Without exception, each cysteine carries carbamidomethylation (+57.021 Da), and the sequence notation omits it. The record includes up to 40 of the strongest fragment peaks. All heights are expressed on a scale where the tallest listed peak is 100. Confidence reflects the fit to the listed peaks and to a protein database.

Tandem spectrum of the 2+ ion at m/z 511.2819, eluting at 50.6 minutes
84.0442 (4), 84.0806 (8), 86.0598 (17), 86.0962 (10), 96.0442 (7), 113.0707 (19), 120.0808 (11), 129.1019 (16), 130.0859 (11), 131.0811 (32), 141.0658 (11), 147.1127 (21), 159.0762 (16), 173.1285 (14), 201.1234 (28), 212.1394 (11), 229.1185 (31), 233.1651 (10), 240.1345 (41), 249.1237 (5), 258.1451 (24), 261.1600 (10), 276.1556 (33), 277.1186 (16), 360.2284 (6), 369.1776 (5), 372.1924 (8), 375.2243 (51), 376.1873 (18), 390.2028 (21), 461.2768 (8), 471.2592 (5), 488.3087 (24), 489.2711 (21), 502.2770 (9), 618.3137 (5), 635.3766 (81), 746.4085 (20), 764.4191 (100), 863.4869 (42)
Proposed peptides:
1. GTVEFIVEK (99%)
Mods: none | Precursor error: +0.1 ppm | Share of listed intensity explained: 91% | Bonds covered: 7 of 8 | Protein: Cytochrome P450 monooxygenase 37 (KIW84_044339, A0A9D5AVA3) | Residues: 243-251 | Organism: Pisum sativum | Neutral mass: 1020.549 Da | Stretches of unproven order: G1-T2
What each peak is:
84.04 immonium E-H2O
84.08 immonium K-NH3
86.10 immonium L/I
120.08 immonium F
129.10 y1-H2O
130.09 y1-NH3
131.08 a2
141.07 b2-H2O
147.11 y1
159.08 b2
173.13 int TV-CO
201.12 int TV
229.12 int VE
233.17 int FI-CO
240.13 b3-H2O
249.12 int EF-CO
258.15 b3
261.16 int FI
276.16 y2
277.12 int EF
360.23 int FIV
369.18 b4-H2O
372.19 int EFI-H2O
375.22 y3
376.19 int VEF
390.20 int EFI
488.31 y4
489.27 int VEFI
502.28 precursor-H2O++
635.38 y5
746.41 b7
764.42 y6
863.49 y7

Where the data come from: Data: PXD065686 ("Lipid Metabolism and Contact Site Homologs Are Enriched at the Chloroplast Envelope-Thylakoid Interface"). Sample from Lathyrus oleraceus. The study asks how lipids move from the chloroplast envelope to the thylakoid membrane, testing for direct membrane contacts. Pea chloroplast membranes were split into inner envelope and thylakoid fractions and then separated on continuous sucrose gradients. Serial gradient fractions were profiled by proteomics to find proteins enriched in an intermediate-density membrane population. Enzymatic digestion was performed using trypsin. Mass spectrometer: Orbitrap Eclipse.